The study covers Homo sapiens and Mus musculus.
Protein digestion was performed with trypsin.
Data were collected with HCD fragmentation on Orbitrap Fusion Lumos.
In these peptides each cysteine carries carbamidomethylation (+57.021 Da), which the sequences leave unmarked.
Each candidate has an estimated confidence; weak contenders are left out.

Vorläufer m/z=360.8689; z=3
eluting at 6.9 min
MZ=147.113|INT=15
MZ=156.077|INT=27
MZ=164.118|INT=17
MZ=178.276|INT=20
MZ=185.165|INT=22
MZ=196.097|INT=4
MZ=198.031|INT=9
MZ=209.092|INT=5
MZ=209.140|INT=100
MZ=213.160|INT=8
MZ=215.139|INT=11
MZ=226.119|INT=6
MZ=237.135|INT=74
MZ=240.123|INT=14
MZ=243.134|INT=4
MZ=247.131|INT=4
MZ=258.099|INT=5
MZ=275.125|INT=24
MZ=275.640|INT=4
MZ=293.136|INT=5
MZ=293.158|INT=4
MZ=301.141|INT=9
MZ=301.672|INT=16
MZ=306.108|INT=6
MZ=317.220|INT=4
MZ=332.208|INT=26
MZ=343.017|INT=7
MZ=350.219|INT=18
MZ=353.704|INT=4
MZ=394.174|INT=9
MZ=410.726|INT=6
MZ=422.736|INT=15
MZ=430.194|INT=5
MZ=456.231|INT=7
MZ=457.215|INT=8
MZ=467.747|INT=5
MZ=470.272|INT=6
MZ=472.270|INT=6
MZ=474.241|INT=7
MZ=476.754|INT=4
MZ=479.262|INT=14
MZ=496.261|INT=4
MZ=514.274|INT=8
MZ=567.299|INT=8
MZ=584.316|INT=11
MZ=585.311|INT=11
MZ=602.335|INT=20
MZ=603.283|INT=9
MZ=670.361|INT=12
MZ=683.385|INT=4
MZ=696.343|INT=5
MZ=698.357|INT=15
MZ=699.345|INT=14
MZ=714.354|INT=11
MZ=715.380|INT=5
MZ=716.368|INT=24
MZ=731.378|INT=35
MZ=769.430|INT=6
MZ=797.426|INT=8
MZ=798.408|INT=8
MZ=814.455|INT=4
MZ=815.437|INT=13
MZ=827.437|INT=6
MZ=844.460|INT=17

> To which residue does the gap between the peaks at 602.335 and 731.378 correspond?
The gap equals 129.043 and corresponds to glutamate (E), which has a residue mass of 129.043.

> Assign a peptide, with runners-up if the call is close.
HVLEARNNK
Confidence: near certain

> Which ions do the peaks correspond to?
{"y1": 147.113, "y5": 602.335, "y5(2+)": 301.672, "y6": 731.378, "y7": 844.460, "y7(2+)": 422.736, "y8(2+)": 472.270, "b2": 237.135, "b3": 350.219, "b4": 479.262, "b6(2+)": 353.704, "b7(2+)": 410.726, "b8(2+)": 467.747, "y4-17": 514.274, "y5-17": 585.311, "y5-17(2+)": 293.158, "y6-17": 714.354, "y7-17": 827.437, "b3-18": 332.208, "a2": 209.140, "VL-28 internal": 185.165, "VL internal": 213.160, "LE-28 internal": 215.139, "LE internal": 243.134, "ARNN internal": 456.231, "LEAR internal": 470.272}

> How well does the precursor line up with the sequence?
The calculated m/z equals 360.8685; accordingly, the error equals +1.2 ppm.